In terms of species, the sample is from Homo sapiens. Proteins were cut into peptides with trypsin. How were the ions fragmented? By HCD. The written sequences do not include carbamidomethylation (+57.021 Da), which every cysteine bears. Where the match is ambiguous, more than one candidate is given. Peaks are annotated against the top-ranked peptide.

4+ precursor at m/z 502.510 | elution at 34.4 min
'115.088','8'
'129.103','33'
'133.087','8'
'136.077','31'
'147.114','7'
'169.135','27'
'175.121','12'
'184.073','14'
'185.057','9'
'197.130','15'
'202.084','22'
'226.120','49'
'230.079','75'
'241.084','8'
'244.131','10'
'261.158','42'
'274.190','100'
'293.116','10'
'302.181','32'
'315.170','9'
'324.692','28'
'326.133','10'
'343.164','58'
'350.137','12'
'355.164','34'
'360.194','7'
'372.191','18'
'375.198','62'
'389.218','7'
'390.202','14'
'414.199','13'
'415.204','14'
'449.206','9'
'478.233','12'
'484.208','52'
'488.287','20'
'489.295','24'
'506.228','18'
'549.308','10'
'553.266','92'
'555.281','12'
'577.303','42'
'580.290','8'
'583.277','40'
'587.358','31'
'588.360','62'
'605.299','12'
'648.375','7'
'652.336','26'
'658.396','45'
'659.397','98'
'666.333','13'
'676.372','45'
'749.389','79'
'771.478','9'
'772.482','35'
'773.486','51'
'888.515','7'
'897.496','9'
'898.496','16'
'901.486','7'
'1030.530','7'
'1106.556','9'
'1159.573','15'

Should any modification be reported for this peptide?
No, none.

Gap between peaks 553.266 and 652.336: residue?
Observed difference: 99.070. Matching residue: valine (V). Residue mass: 99.068.

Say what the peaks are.
y1 +K	147.114
y2 +N	261.158
y3 +E	390.202
y4 +Y	553.266
y5 +V	652.336
y6 +P	749.389
y6^2	375.198
y9 +EEV	1106.556
y11^2 +PQ	666.333
b5	577.303
b6 +V	676.372
b8 +PQ	901.486
b9 +E	1030.530
b10 +E	1159.573
b10^2	580.290
y1-18	129.103
y2-17	244.131
y3-18	372.191
a5	549.308
a6	648.375
internal KEG	315.170
internal EGY	350.137
internal PQE	355.164
internal YVP	360.194
internal EGYV	449.206
internal KEGY	478.233
internal PQEE	484.208
internal VYEN	506.228
internal PQEEV	583.277
Imm-Y	136.077

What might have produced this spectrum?
VKEGYVPQEEVPVYENK
Posterior probability: 99%
Close rivals: none

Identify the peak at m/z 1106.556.
The ion y9 accounts for m/z 1106.556: the last 9 residues (EEVPVYENK), charge 1+.

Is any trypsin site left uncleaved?
Missed cleavage count: 1; located after K2.